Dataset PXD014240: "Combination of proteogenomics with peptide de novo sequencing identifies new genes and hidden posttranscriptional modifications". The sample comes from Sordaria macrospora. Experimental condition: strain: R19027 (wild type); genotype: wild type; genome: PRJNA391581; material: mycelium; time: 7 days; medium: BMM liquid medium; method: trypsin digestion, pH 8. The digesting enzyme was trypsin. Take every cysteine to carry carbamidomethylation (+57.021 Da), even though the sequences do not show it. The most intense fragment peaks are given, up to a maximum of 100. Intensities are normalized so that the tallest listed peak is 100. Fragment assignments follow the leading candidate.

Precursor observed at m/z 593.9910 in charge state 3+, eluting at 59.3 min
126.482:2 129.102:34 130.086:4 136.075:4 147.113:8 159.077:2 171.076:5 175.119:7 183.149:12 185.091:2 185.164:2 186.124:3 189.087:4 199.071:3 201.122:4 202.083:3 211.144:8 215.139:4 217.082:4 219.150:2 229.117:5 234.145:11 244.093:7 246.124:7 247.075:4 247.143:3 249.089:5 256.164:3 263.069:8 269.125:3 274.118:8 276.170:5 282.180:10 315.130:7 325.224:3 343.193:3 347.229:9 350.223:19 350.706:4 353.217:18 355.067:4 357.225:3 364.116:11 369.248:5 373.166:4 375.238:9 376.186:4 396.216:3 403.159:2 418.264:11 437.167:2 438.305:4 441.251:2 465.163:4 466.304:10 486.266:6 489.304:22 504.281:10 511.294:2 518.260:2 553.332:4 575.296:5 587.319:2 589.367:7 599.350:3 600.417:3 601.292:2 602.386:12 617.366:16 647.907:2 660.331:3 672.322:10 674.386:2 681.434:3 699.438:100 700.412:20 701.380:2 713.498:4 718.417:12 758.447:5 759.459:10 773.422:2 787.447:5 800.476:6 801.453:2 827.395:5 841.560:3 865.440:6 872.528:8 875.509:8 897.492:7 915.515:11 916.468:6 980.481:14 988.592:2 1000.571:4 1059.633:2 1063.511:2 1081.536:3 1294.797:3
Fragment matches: y1 (147.113), y2 (234.145), y3 (347.229), y4 (418.264), y5 (489.304), y6 (602.386), y7 (699.438), y7^2 (350.223), y9 (915.515), b2 (276.170), b3 (375.238), b4 (504.281), b5 (617.366), b6 (718.417), b7 (865.440), b8 (980.481), y1-18 (129.102), y1-17 (130.086), y4-17^2 (201.122), y7-18 (681.434), y9-18 (897.492), b3-18 (357.225), b4-18 (486.266), b5-18 (599.350), b6-17 (701.380), b6-18^2 (350.706), b7-64 (801.453), b9-18 (1063.511), a5 (589.367), int. PL-28 (183.149), int. DT-28 (189.087), int. DT-18 (199.071), int. PL (211.144), int. IT (215.139), int. DT (217.082), int. FV-28 (219.150), int. VE (229.117), int. FV (247.143), int. TM[Oxidation] (249.089), int. LAA (256.164), int. M[Oxidation]D (263.069), int. PLA (282.180), int. PLAA (353.217), int. TM[Oxidation]D (364.116), int. LAAL (369.248), int. FVE (376.186), int. TM[Oxidation]DT (465.163), int. PLAAL (466.304), int. PLAALS (553.332)
Proposed peptide: KFVEITM[Oxidation]DTPLAALSK (99%)
PTMs: oxidation on M7 | Mass error: +1.3 ppm | Share of listed intensity explained: 69% | Backbone bonds with an ion: 14 of 15 | Protein: Cystathionine beta-synthase (SMACR_09602, A0A8S8ZJL7) | Organism: Sordaria macrospora | Precursor neutral mass: 1778.951 Da